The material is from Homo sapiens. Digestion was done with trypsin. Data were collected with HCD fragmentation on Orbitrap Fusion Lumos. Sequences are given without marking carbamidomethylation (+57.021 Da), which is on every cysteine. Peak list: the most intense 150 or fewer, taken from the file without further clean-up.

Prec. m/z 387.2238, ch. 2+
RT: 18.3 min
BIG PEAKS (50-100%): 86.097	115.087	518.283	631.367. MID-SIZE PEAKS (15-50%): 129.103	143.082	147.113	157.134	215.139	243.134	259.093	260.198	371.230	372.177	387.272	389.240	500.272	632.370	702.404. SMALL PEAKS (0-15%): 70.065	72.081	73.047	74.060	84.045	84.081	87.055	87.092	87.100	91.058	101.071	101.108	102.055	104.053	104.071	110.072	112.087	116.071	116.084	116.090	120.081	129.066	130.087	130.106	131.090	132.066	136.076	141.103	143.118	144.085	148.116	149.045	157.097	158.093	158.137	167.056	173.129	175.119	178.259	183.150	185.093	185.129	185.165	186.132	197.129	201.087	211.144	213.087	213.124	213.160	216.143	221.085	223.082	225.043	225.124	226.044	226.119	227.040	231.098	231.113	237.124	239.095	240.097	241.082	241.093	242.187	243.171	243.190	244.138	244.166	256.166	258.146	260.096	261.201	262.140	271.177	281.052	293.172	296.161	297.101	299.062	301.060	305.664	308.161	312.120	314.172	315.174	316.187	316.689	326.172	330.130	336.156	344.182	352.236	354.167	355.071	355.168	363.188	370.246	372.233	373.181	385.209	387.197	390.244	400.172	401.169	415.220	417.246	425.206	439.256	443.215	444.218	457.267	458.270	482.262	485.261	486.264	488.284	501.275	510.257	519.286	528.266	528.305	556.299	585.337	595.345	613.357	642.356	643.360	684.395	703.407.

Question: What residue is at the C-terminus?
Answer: That is lysine (K).

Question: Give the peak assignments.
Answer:
147.113 y1 +K
260.198 y2 +I
389.240 y3 +E
518.283 y4 +E
631.367 y5 +I
316.187 y5 2+
702.404 y6 +A
143.082 b2 +AA
256.166 b3 +I
385.209 b4 +E
129.103 y1-H2O
130.087 y1-NH3
242.187 y2-H2O
243.171 y2-NH3
371.230 y3-H2O
500.272 y4-H2O
613.357 y5-H2O
684.395 y6-H2O
115.087 a2
157.134 internal AI-CO
185.129 internal AI
215.139 internal IE-CO
225.124 internal IE-H2O
231.098 internal EE-CO
241.082 internal EE-H2O
243.134 internal IE
259.093 internal EE
296.161 internal AIE-H2O
314.172 internal AIE
354.167 internal IEE-H2O
372.177 internal IEE
443.215 internal AIEE
485.261 internal IEEI
84.045 immonium E-H2O
84.081 immonium K-NH3
86.097 immonium L/I
101.108 immonium K
102.055 immonium E
87.100 immonium L/I iso1
116.090 a2 iso1
130.106 y1-H2O iso1
131.090 y1-NH3 iso1
144.085 b2 iso1
148.116 y1 iso1
158.137 internal AI-CO iso1
186.132 internal AI iso1
216.143 internal IE-CO iso1
243.190 y2-H2O iso1
244.138 internal IE iso1
260.096 internal EE iso1
261.201 y2 iso1
315.174 internal AIE iso1
316.689 y5 2+ iso1
355.168 internal IEE-H2O iso1
372.233 y3-H2O iso1
373.181 internal IEE iso1
390.244 y3 iso1
444.218 internal AIEE iso1
486.264 internal IEEI iso1
501.275 y4-H2O iso1
519.286 y4 iso1
632.370 y5 iso1
703.407 y6 iso1

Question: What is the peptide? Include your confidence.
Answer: AAIEEIK [near certain]

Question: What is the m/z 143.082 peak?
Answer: You are looking at b2 at m/z 143.082, which corresponds to the first 2 residues (AA), charge 1+.